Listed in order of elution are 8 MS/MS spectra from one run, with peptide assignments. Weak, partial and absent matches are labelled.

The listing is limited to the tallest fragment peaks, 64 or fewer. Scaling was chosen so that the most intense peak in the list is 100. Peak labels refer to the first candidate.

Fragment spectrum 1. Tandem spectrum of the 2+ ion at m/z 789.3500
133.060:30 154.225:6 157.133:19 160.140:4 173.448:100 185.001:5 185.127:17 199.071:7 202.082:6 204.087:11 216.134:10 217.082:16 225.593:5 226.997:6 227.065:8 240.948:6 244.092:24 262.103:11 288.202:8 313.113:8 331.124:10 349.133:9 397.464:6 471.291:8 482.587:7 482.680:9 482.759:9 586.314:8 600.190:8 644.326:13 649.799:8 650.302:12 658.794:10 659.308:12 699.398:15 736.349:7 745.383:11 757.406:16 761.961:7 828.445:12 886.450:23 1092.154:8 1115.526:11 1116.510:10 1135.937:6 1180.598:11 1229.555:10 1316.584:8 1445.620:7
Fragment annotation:
133.060 → y(1) +N
262.103 → y(2) +E
349.133 → y(3) +S
185.127 → b(2) +IA
644.326 → b(6)
757.406 → b(7) +L
886.450 → b(8) +E
1115.526 → b(11) +GGD
1229.555 → b(12) +N
1316.584 → b(13) +S
658.794 → b(13)++
1445.620 → b(14) +E
244.092 → y(2)-H2O
331.124 → y(3)-H2O
649.799 → b(13)-H2O++
157.133 → a(2)
First choice: IASK[Carboxymethyl]ADLEGGDNSEN 0.40
Precursor neutral mass: 1576.685 Da

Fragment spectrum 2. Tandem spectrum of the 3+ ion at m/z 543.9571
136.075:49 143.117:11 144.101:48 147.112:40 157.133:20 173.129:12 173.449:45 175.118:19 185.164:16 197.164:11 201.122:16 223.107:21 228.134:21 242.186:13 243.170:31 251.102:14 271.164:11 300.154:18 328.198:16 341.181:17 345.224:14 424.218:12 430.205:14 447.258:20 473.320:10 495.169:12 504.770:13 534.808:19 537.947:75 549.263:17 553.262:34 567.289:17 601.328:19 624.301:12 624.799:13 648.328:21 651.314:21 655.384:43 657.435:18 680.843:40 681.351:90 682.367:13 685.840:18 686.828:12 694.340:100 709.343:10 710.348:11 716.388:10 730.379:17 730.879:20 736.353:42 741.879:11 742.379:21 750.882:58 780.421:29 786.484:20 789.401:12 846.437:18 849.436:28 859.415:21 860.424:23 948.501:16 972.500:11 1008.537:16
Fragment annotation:
147.112 → y(1) +K
424.218 → y(3) +YN
553.262 → y(4) +E
681.351 → y(5) +K
341.181 → y(5)++
780.421 → y(6) +V
447.258 → y(7)++ +I
1008.537 → y(8) +D
504.770 → y(8)++
694.340 → y(11)++ +SYE
750.882 → y(12)++ +L
242.186 → b(2) +KL
736.353 → b(6)
849.436 → b(7) +I
948.501 → b(8) +V
741.879 → b(12)++
537.947 → parent-NH3+++
173.129 → int LS-CO
201.122 → int LS
223.107 → int SY-CO
251.102 → int SY
495.169 → int SYED
136.075 → imm(Y)
742.379 → b(12)++ isotope
First choice: KLSYEDIVKEYNK with an M+1 precursor 0.99
Formula: C74H117N17O24
Precursor neutral mass: 1628.849 Da (M+1 peak)

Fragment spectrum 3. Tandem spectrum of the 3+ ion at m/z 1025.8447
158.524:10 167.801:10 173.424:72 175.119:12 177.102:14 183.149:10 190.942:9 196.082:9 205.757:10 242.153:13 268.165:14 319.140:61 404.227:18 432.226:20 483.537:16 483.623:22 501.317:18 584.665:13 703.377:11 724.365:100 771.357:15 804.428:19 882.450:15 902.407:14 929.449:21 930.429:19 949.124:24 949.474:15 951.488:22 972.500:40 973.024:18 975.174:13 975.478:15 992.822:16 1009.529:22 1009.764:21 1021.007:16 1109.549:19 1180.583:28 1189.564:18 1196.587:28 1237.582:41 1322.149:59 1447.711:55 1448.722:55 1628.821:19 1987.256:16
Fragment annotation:
175.119 → y(1) +R
501.317 → y(4) +VQV
703.377 → y(6) +SD
804.428 → y(7) +T
951.488 → y(8) +F
1237.582 → y(11) +GND
1447.711 → y(13) +PL
724.365 → y(13)++
1109.549 → y(21)++
1322.149 → y(26)++
319.140 → b(3) +GFN
432.226 → b(4) +L
1196.587 → b(13)-NH3
177.102 → a(2)
268.165 → int PAV
1448.722 → y(13) isotope
First choice: GFNLPAVSAGGKNEDGIPLGNDFTSDVQVR with an M+1 precursor 0.90
Formula: C133H208N38O46
Precursor neutral mass: 3074.512 Da (M+1 peak)

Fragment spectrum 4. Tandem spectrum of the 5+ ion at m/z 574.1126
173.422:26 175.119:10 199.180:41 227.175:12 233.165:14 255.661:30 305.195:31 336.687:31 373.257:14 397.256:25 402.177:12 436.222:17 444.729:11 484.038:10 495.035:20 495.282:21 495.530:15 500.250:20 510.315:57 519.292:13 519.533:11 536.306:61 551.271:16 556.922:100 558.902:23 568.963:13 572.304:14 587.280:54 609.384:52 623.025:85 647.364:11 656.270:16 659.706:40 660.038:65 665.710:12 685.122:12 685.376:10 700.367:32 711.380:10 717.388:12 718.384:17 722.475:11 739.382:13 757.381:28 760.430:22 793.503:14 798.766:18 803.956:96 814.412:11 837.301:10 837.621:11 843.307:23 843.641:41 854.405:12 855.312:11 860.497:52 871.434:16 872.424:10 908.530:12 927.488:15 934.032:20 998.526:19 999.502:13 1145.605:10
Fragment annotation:
175.119 → y(1) +R
373.257 → y(3) +VV
510.315 → y(4) +H
255.661 → y(4)++
609.384 → y(5) +V
305.195 → y(5)++
722.475 → y(6) +I
793.503 → y(7) +A
397.256 → y(7)++
908.530 → y(8) +D
803.956 → y(14)++
536.306 → y(14)+++
860.497 → y(15)++ +L
934.032 → y(16)++ +F
623.025 → y(16)+++
665.710 → y(17)+++ +Q
587.280 → b(7)
700.367 → b(8) +L
757.381 → b(9) +G
871.434 → b(10) +N
436.222 → b(10)++
500.250 → b(11)++ +Q
739.382 → b(9)-H2O
854.405 → b(10)-NH3
First choice: GASKGEGLGNQFLSNIREVDAIVHVVR with an M+1 precursor 0.99
Formula: C124H205N39O39
Precursor neutral mass: 2865.527 Da (M+1 peak)

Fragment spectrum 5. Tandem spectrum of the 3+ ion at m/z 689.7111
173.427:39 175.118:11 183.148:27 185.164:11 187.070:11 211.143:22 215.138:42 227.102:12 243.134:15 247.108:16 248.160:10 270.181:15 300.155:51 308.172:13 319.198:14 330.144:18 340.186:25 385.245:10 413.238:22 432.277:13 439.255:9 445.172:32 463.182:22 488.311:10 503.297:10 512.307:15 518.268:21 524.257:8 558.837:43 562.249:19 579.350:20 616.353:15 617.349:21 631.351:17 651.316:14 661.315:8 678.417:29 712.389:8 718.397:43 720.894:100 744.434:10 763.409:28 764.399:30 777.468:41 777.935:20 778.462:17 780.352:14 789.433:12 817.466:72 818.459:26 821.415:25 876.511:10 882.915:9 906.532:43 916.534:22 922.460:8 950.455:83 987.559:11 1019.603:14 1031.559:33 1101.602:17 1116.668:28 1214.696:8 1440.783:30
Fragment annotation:
248.160 → y(2) +TK
319.198 → y(3) +A
432.277 → y(4) +L
579.350 → y(5) +F
678.417 → y(6) +V
906.532 → y(8) +EV
1019.603 → y(9) +L
1116.668 → y(10) +P
558.837 → y(10)++
308.172 → b(3) +AVH
651.316 → b(6) +IDD
764.399 → b(7) +L
821.415 → b(8) +G
950.455 → b(9) +E
524.257 → b(10)++ +P
518.268 → b(5)-H2O
922.460 → a(9)
300.155 → int LGE
340.186 → int EPL
439.255 → int PLEV
First choice: AVHIDDLGEPLEVVFLATK with an M+1 precursor 0.99
Formula: C95H152N22O29
Precursor neutral mass: 2066.111 Da (M+1 peak)

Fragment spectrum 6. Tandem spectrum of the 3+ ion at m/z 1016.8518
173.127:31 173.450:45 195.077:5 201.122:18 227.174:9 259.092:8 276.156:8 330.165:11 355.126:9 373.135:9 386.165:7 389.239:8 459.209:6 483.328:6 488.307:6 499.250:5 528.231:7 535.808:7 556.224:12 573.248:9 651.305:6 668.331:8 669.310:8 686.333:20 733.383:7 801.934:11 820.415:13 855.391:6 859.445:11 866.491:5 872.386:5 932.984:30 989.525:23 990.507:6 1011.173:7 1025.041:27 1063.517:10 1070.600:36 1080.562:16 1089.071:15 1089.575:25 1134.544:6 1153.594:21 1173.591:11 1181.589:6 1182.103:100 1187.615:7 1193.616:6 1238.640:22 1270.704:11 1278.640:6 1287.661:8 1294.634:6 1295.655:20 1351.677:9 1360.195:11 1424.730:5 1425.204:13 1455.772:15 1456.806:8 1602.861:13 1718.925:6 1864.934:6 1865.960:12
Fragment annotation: -
First choice: no confident match
Precursor neutral mass: 3047.534 Da

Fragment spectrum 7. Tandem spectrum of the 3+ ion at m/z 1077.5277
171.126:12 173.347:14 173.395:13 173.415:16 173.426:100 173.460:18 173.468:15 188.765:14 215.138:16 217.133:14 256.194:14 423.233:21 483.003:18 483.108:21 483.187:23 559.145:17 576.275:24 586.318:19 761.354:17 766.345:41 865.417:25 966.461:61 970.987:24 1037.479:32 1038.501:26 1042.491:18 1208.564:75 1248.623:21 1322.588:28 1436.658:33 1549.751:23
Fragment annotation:
423.233 → y(3) +TFR
766.345 → y(6) +NND
865.417 → y(7) +V
966.461 → y(8) +T
1436.658 → y(13)
1549.751 → y(14) +I
576.275 → b(5)
1208.564 → b(11)
1322.588 → b(12) +N
586.318 → int PFIID
First choice: FQSNVVTDYGPNPFIIDIGNATVNNDTFR with an M+2 precursor 0.90
Formula: C144H214N38O47
Precursor neutral mass: 3229.561 Da (M+2 peak)

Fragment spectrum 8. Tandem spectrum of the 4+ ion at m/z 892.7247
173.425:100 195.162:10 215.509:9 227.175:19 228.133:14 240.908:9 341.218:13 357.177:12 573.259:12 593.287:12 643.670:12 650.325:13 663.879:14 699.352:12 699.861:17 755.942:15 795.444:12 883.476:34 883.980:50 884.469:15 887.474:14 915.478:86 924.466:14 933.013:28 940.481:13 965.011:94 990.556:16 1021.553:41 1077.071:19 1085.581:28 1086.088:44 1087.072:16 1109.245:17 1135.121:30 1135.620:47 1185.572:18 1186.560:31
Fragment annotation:
663.879 → y(12)++
755.942 → y(14)++ +AL
915.478 → y(17)++ +GM[Oxidation]D
965.011 → y(18)++ +V
643.670 → y(18)+++
1021.553 → y(19)++ +L
1085.581 → y(20)++ +Q
1135.121 → y(21)++ +V
227.175 → b(2) +LL
1185.572 → b(10)
883.476 → y(17)-CH4SO++
933.013 → y(18)-CH4SO++
1077.071 → y(20)-NH3++
924.466 → b(8)-H2O
228.133 → int LN
341.218 → int IVQ
357.177 → int ELN
883.980 → y(17)-CH4SO++ isotope
1086.088 → y(20)++ isotope
1135.620 → y(21)++ isotope
First choice: LLQEESELNEIVQLVGM[Oxidation]DALSAPDRLKLEAAR with an M+1 precursor 0.90
Formula: C153H260N42O53S
Precursor neutral mass: 3566.870 Da (M+1 peak)

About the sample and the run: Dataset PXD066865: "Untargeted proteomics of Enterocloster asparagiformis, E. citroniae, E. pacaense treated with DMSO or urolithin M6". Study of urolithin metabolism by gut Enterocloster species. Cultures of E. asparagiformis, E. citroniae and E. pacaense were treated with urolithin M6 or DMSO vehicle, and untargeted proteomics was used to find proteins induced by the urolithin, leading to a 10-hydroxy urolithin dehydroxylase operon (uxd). The protease used was trypsin. Measurements were performed with Orbitrap Fusion as the instrument.